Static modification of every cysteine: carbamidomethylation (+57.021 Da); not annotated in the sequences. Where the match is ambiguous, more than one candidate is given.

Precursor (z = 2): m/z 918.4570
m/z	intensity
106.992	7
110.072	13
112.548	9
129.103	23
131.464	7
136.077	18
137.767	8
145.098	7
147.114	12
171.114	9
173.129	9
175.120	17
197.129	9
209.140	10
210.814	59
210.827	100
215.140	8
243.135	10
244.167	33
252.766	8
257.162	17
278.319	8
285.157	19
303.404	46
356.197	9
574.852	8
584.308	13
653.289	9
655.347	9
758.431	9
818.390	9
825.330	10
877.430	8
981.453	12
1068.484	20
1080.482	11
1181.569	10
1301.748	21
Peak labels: [(129.103, "y1-H2O"), (136.077, "Y immonium"), (147.114, "y1"), (244.167, "y2"), (257.162, "a4"), (285.157, "b4"), (584.308, "b7"), (655.347, "b8"), (818.390, "y8"), (981.453, "y9"), (1068.484, "y10"), (1181.569, "y11")]
Call: AGGVVEAAISYTGDVSDPK (fairly confident, 90%)
Modifications: none | Chemical formula: C79H126N20O30 | Calculated mass: 1834.8949 Da | Precursor mass error: +2.5 ppm | Intensity explained: 31% | Backbone bonds with an ion: 8 of 18 | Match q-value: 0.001 | Observed mass: 1834.899 Da

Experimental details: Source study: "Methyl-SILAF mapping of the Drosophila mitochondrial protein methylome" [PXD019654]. The sample material stems from Drosophila melanogaster. Digestion was done with trypsin. Fragmentation = HCD.